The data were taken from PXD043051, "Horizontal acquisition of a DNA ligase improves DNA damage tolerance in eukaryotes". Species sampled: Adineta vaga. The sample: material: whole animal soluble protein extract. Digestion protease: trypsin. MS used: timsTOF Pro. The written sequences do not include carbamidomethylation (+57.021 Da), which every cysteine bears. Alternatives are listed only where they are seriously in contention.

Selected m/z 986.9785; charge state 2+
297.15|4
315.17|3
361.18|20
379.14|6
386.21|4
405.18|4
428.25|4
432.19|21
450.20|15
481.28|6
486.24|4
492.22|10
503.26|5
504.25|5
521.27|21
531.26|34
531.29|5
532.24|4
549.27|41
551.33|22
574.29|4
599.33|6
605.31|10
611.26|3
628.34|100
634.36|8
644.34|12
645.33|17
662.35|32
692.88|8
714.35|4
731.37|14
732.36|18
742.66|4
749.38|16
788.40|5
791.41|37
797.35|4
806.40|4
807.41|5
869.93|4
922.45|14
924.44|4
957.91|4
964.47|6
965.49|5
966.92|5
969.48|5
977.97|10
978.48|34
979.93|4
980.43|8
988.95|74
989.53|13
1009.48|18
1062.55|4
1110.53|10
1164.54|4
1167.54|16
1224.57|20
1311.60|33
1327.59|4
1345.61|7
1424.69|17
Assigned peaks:
361.18: y3
531.29: y5
628.34: y6
791.41: y7
922.45: y8
1009.48: y9
1110.53: y10
1167.54: y11
1224.57: y12
1311.60: y13
1424.69: y14
869.93: y17^2
450.20: b4
549.27: b5
662.35: b6
749.38: b7
806.40: b8
964.47: b10
1345.61: b13
432.19: b4-H2O
531.26: b5-H2O
532.24: b5-NH3
644.34: b6-H2O
731.37: b7-H2O
732.36: b7-NH3
788.40: b8-H2O
1164.54: b12-H2O
1327.59: b13-H2O
521.27: a5
634.36: a6
977.97: parent-H2O^2
297.15: internal NTV-H2O
315.17: internal NTV
428.25: internal NTVL
Top hit: YANTVLSGGTSMYPGIADR 99%
Monoisotopic mass: 1971.9360 Da
Share of listed intensity explained: 67%
Bonds covered: 13 of 18
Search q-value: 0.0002